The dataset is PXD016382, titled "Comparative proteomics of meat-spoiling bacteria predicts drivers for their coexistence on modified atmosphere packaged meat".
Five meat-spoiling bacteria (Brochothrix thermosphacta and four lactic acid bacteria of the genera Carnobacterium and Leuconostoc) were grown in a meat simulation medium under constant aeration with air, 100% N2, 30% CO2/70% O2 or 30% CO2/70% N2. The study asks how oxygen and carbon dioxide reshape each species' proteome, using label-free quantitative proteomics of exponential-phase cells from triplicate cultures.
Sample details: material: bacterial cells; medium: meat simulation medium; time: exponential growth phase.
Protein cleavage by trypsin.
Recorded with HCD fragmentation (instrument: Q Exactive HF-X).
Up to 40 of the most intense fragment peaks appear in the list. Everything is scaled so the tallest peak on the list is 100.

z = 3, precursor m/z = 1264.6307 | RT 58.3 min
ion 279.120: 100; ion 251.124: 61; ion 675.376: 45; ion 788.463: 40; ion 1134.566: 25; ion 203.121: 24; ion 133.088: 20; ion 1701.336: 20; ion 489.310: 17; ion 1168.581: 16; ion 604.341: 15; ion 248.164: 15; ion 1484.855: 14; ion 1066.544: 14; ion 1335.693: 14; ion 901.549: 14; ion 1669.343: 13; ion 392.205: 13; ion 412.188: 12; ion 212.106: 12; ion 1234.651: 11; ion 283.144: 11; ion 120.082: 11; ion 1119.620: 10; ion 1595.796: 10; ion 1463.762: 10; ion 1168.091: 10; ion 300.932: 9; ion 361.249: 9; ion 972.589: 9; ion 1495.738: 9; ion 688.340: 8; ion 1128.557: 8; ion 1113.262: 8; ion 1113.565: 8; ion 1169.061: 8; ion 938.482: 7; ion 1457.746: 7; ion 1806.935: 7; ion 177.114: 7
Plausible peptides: {"FMLPNAEYLIHQPM[Oxidation]GGAVGGTQQTDM[Oxidation]AIIADQLTK": 0.90}
Elemental formula: C165H263N43O53S3
Error: +8.8 ppm
Explained intensity: 67%
Backbone bonds with an ion: 15 of 34
Measured neutral mass: 3790.870 Da
Order taken from the database: F1-M2, P4-Q12, P13-Q22, T34-K35
Fragment ions:
120.082,F immonium
212.106,internal-PN
248.164,y2
251.124,a2
279.120,b2
283.144,internal-PNA
361.249,y3
392.205,b3
412.188,internal-PNAE
489.310,y4
604.341,y5
675.376,y6
688.340,internal-PNAEYL
788.463,y7
901.549,y8
972.589,y9
1119.620,y10
1168.091,y23²⁺
1234.651,y11
1335.693,y12
1457.746,b12
1463.762,y13